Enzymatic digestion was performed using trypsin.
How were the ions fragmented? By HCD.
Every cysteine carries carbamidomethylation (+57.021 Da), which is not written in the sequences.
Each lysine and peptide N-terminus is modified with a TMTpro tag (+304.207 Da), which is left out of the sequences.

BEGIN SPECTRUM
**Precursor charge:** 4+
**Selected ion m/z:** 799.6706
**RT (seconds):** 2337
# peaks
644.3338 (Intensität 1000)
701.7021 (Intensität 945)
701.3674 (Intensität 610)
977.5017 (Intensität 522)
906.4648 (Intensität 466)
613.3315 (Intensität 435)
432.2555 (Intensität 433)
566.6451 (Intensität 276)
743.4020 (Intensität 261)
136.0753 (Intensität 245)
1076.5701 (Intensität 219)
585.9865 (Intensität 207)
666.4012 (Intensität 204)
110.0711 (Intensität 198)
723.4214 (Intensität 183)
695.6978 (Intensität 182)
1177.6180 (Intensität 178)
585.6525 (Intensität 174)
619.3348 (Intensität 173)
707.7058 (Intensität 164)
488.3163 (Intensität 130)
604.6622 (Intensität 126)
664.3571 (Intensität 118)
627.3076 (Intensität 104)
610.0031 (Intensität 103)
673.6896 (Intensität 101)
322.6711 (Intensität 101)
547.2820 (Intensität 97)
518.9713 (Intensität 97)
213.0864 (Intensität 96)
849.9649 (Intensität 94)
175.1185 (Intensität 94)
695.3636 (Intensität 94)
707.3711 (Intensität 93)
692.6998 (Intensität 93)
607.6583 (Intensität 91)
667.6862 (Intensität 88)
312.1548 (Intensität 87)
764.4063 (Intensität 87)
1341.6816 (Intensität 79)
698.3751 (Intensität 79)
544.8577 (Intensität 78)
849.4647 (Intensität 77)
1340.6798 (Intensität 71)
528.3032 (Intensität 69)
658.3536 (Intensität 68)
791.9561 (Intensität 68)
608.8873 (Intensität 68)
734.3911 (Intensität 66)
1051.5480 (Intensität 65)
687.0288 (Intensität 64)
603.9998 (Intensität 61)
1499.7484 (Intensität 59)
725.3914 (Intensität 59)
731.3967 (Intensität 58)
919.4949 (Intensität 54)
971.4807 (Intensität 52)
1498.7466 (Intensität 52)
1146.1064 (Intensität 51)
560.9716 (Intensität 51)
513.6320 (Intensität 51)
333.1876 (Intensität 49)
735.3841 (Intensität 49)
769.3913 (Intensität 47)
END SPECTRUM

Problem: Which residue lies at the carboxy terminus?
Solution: Arginine [R].

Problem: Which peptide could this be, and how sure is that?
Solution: KTHIQDNHDGTYTVAYVPDVTGR
Confidence: 99%

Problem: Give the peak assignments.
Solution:
immonium H: 110.0711
immonium Y: 136.0753
y1+: 175.1185
internal PD: 213.0864
internal VPD: 312.1548
y6++: 322.6711
y3+: 333.1876
y4+: 432.2555
b3++: 488.3163
b8+++: 528.3032
b4++: 544.8577
y5+: 547.2820
b9+++: 566.6451
b10+++: 585.6525
b10+++ iso1: 585.9865
b5++: 608.8873
b11+++: 619.3348
y6-NH3+: 627.3076
y6+: 644.3338
b6++: 666.4012
b12+++: 673.6896
b13+++: 707.3711
b13+++ iso1: 707.7058
b7++: 723.4214
y7-H2O+: 725.3914
y7+: 743.4020
b8++: 791.9561
b9++: 849.4647
b9++ iso1: 849.9649
y8+: 906.4648
b11-H2O++: 919.4949
y9+: 977.5017
b13-H2O++: 1051.5480
y10+: 1076.5701
y11+: 1177.6180
y12+: 1340.6798
y12+ iso1: 1341.6816
y14+: 1498.7466
y14+ iso1: 1499.7484

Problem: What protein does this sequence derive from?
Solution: Filamin-A (FLNA, P21333), residues 1593 to 1615.

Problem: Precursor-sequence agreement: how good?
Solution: Using the theoretical m/z of 799.6724, one obtains an error of -2.3 ppm.

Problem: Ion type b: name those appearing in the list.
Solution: b3, b4, b5, b6, b7, b8, b9, b10, b11, b12 and b13.

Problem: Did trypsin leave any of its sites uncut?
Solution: missed=1; after K1.